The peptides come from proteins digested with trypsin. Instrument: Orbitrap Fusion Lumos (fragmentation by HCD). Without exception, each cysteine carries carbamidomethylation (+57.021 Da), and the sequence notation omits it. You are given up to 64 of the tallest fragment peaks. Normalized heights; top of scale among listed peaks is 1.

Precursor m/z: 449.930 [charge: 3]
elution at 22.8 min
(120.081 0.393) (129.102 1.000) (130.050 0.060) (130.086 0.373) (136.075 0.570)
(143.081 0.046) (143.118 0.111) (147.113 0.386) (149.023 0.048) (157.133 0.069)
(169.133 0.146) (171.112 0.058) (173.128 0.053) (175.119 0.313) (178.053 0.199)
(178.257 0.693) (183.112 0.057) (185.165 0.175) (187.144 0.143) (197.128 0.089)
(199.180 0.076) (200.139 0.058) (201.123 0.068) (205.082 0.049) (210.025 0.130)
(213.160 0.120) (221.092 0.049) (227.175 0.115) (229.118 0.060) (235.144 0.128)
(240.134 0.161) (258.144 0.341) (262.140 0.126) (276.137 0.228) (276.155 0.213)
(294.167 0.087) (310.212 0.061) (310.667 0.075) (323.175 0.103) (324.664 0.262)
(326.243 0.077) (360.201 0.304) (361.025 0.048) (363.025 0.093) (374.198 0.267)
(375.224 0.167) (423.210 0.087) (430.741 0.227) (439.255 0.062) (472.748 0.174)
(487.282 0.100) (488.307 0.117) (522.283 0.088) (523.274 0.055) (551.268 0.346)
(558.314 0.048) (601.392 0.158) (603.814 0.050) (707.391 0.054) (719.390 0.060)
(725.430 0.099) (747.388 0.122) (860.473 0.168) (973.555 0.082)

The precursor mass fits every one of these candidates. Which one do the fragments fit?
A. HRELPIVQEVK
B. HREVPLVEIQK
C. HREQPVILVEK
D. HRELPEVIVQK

Option C, HREQPVILVEK. How many b and y ions does each candidate match? 6 for A, 4 for B, 16 for C and 3 for D.

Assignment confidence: almost certain
Fragment assignments: 129.102 = y1-H2O, 130.086 = y1-NH3, 147.113 = y1, 258.144 = y2-H2O, 276.137 = b4^2+, 276.155 = y2, 294.167 = b2, 310.212 = internal PVI, 324.664 = b5^2+, 326.243 = internal VIL, 374.198 = b6^2+, 375.224 = y3, 423.210 = b3, 430.741 = b7^2+, 487.282 = b8^2+, 488.307 = y4, 523.274 = a4, 551.268 = b4, 601.392 = y5, 719.390 = a6, 747.388 = b6, 860.473 = b7, 973.555 = b8